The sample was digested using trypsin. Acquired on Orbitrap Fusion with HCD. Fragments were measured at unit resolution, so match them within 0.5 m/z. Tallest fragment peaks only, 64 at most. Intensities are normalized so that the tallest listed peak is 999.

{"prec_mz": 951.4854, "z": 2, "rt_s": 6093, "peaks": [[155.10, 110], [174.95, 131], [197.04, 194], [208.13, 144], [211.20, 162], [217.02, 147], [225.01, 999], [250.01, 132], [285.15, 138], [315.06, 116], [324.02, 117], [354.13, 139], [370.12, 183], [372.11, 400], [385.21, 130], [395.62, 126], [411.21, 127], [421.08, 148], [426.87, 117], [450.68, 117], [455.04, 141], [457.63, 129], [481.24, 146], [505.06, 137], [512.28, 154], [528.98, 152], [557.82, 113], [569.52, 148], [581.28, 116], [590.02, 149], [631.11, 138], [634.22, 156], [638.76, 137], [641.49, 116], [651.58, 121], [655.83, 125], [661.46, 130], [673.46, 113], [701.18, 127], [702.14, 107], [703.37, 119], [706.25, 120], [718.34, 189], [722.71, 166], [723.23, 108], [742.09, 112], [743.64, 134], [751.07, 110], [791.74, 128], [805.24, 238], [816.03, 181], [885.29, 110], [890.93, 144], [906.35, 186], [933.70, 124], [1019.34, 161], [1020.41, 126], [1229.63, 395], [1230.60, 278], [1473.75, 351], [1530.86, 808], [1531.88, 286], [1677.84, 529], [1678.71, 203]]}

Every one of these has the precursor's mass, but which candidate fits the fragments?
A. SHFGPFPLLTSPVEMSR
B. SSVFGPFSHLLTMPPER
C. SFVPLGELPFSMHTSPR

A; SHFGPFPLLTSPVEMSR. Matching b and y ions: 13 for A, 4 for B and 4 for C.

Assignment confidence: 99%
Labelled peaks:
225.01: b2
1530.86: y14
1677.84: y15
372.11: b3
1229.63: y11
1473.75: y13
1531.88: y14 isotope
1230.60: y11 isotope
805.24: y7
1678.71: y15 isotope
197.04: a2
718.34: y6
906.35: y8
1019.34: y9
354.13: b3-H2O
174.95: y1
411.21: b4-H2O
1020.41: y9 isotope
641.49: b12²⁺